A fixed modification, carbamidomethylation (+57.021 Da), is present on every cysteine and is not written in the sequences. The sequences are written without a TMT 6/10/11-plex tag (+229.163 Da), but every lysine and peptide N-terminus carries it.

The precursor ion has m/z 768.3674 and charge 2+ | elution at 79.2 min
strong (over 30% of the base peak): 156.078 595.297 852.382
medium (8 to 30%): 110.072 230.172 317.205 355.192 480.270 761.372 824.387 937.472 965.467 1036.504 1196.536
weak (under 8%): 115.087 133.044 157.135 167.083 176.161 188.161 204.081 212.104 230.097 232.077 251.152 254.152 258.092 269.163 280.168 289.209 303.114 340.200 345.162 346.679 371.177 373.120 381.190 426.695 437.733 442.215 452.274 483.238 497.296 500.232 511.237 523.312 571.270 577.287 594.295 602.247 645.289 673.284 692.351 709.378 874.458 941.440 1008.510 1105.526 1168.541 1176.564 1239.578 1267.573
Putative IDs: {"SYDPCLACAIH": "99%"}
Elemental formula: C63[13C]4H103N16[15N]O20S2 | Monoisotopic mass: 1534.7111 Da | Explained intensity: 84% | Cleavages seen: 10 of 10 | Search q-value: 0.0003 | Source protein: Hydrogen:quinone oxidoreductase (Dhaf_2742, B8FWF6) | Residues: 493-503 | Precursor neutral mass: 1534.720 Da | Order not fixed by the main ion series: none
Matched peaks: [(110.072, "imm(H)"), (133.044, "imm(C(cam))"), (156.078, "y1"), (204.081, "internal-AC-CO"), (230.097, "internal-PC-CO"), (230.172, "whole tag"), (232.077, "internal-AC"), (251.152, "y2-H2O"), (258.092, "internal-PC"), (269.163, "y2"), (289.209, "a1"), (303.114, "internal-ACA"), (317.205, "b1"), (340.200, "y3"), (345.162, "internal-CLA"), (371.177, "internal-PCL"), (373.120, "internal-DPC"), (442.215, "internal-PCLA"), (452.274, "a2"), (480.270, "b2"), (500.232, "y4"), (571.270, "y5"), (577.287, "b3-H2O"), (595.297, "b3"), (602.247, "internal-PCLAC"), (673.284, "internal-PCLACA"), (692.351, "b4"), (824.387, "a5"), (852.382, "b5"), (937.472, "a6"), (941.440, "y8"), (965.467, "b6"), (1008.510, "a7"), (1036.504, "b7"), (1168.541, "a8"), (1196.536, "b8"), (1239.578, "a9"), (1267.573, "b9")]

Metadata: Source organism: Desulfitobacterium hafniense DCB-2. Sample details: strain: DCB-2; material: cells; extract: OFF-Gel peptide fraction; fraction: 05. The protein sample was treated with trypsin for digestion. Instrument: Orbitrap Fusion Lumos (fragmentation by HCD).